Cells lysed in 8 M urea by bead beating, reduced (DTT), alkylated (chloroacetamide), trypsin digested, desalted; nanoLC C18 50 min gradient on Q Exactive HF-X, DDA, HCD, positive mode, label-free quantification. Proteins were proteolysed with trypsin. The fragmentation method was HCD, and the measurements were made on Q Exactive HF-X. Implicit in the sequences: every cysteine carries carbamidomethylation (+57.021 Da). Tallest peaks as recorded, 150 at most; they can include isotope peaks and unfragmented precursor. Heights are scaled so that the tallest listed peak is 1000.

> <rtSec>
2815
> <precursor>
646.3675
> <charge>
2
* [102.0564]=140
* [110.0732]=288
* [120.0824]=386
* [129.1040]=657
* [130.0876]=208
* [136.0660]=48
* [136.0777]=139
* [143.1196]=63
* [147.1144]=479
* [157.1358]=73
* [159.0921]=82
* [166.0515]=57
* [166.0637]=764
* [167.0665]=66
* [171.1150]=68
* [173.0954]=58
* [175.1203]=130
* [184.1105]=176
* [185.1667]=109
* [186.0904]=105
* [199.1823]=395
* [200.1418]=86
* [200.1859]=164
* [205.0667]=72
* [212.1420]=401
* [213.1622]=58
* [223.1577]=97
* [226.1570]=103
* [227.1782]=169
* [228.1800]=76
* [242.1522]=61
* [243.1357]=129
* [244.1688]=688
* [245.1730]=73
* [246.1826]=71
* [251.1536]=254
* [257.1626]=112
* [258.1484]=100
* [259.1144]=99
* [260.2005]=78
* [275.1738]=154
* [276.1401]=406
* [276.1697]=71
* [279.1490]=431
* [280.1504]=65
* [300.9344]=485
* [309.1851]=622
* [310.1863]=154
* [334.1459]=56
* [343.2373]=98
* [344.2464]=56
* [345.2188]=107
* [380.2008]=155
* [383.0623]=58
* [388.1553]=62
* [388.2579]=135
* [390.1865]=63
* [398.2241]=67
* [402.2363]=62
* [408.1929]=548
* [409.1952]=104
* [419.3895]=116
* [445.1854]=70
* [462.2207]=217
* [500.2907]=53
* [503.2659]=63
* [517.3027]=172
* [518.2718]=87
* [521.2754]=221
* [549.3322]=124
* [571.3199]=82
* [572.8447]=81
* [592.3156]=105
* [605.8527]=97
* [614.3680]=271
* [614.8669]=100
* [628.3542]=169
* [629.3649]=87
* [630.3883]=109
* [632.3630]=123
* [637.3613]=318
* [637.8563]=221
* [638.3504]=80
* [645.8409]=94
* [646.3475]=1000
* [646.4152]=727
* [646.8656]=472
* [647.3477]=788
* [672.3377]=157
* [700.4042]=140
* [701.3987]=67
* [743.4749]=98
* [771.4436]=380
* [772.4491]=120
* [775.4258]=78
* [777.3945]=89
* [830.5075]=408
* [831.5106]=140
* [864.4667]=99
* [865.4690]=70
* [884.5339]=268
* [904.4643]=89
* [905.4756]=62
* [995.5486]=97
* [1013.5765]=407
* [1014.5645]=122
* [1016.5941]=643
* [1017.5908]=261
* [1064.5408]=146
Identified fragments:
mz,ion
147.1144,y1
275.1738,y2
388.2579,y3
517.3027,y4
630.3883,y5
743.4749,y6
830.5075,y7
1016.5941,y8
572.8447,y9 2+
276.1401,b2
462.2207,b3
775.4258,b6
904.4643,b7
129.1040,y1-H2O
130.0876,y1-NH3
257.1626,y2-H2O
258.1484,y2-NH3
212.1420,b2-CH4SO
259.1144,b2-NH3
398.2241,b3-CH4SO
614.3680,prec-CH4SO 2+
637.3613,prec-H2O 2+
500.2907,internal-WSLI
102.0564,immonium E
159.0921,immonium W
614.8669,prec-CH4SO 2+ isotope
831.5106,y7 isotope
905.4756,b7 isotope
1017.5908,y8 isotope
Interpretation: M(ox)KWSLIELQK [good, 90%]; M(ox)KWSLLELQK [speculative, 5%]
Leucine and isoleucine cannot be told apart here.
Formula: C59H98N14O16S
Calculated mass: 1290.7006 Da
Precursor error: +15.4 ppm
Share of listed intensity explained: 29%
Order not shown by the fragments: none